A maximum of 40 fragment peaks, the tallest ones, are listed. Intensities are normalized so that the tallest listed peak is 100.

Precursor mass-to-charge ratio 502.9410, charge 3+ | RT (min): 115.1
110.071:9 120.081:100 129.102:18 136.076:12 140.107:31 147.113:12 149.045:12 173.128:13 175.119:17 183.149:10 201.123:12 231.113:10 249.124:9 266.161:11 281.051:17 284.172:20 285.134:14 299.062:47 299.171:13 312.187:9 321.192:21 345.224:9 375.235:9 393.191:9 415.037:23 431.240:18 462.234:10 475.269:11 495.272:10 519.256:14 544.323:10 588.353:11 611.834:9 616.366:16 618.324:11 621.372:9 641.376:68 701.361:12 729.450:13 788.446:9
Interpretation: K[Propionyl]NYGVTFPIFHK
P(correct): 80%
Also possible: [Propionyl]-KNYGVTFPIFHK (prob. 10%)
Protein: Probable glutathione peroxidase 8 (GPX8, Q8TED1)
Location: 128-139
Taxon: Homo sapiens
Neutral mass: 1505.801 Da
Interpreted peaks under the best match:
110.071 9 immonium H
120.081 100 immonium F
129.102 18 y1-18
136.076 12 immonium Y
140.107 31 ?
147.113 12 y1
149.045 12 ?
173.128 13 int. VT-28
175.119 17 ?
183.149 10 ?
201.123 12 int. VT
231.113 10 int. TF-18
249.124 9 int. TF
266.161 11 y2-18
281.051 17 ?
284.172 20 y2
285.134 14 int. FH
299.062 47 ?
299.171 13 b2
312.187 9 ?
321.192 21 y5^2+
345.224 9 ?
375.235 9 ?
393.191 9 ?
415.037 23 ?
431.240 18 y3
462.234 10 b3
475.269 11 ?
495.272 10 int. PIFH
519.256 14 b4
544.323 10 y4
588.353 11 ?
611.834 9 ?
616.366 16 ?
618.324 11 b5
621.372 9 ?
641.376 68 y5
701.361 12 b6-18
729.450 13 ?
788.446 9 y6

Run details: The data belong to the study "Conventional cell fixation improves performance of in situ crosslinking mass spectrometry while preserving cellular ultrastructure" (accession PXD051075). Species in the dataset: Escherichia coli and Homo sapiens. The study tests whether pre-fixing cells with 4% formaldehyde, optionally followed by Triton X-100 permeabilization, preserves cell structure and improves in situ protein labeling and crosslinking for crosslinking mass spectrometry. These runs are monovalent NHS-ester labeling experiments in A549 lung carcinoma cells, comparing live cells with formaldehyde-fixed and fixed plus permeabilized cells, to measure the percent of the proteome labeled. Live, formaldehyde-fixed or fixed+permeabilized A549 cells labeled with 1 mM NHS ester for 30 min, Tris-quenched, formaldehyde reversed by boiling, SP3 cleanup, trypsin digest, C18 ZipTip; nanoLC C18 50 cm, Orbitrap Eclipse DDA stepped HCD. The sample: strain: A549; material: cells; treatment: 4% formaldehyde fixation; dose: 1 mM labeling reagent; time: 30 min labeling; medium: Ham's F-12K with 10% FBS. The protease here was trypsin. Mass spectrometer: Orbitrap Eclipse. Fragmentation method: HCD.